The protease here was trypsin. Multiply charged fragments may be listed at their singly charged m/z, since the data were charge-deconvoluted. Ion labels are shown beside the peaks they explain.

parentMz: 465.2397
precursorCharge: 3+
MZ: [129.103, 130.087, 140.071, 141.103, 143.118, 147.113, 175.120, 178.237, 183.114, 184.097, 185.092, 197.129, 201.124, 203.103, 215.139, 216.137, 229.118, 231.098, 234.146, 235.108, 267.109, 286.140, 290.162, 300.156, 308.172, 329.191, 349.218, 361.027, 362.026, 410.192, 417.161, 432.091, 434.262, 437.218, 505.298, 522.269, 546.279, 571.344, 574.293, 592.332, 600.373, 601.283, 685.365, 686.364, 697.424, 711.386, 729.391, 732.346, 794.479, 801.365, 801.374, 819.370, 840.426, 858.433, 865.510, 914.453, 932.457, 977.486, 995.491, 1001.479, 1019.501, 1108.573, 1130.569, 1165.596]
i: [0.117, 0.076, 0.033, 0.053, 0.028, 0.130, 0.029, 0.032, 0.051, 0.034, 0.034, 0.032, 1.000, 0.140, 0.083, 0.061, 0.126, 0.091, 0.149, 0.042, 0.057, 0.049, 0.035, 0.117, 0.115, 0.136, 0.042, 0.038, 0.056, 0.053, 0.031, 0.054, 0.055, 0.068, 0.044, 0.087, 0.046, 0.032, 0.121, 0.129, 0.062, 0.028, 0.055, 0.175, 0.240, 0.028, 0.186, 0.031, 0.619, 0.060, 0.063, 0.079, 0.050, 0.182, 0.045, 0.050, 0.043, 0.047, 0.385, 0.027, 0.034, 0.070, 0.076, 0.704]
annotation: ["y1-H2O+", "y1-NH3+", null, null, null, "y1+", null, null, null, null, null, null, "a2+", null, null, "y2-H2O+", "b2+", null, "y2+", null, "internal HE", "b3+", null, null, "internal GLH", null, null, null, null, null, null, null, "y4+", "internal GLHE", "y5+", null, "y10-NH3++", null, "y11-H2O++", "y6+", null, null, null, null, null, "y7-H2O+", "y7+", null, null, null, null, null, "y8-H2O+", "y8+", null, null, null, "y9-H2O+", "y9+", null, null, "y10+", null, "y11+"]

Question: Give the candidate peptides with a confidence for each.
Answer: DLGLHEHSASLSK 0.99

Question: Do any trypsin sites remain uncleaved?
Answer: Zero missed sites.

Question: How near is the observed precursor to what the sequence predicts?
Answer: That is an error of -1.8 ppm, since the calculated m/z is 465.2405.

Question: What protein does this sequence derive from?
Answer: protein-tyrosine-phosphatase (LOC118261878, A0A9R0CTH7, Spodoptera frugiperda), residues 326 to 338 (shared; other genes: 2).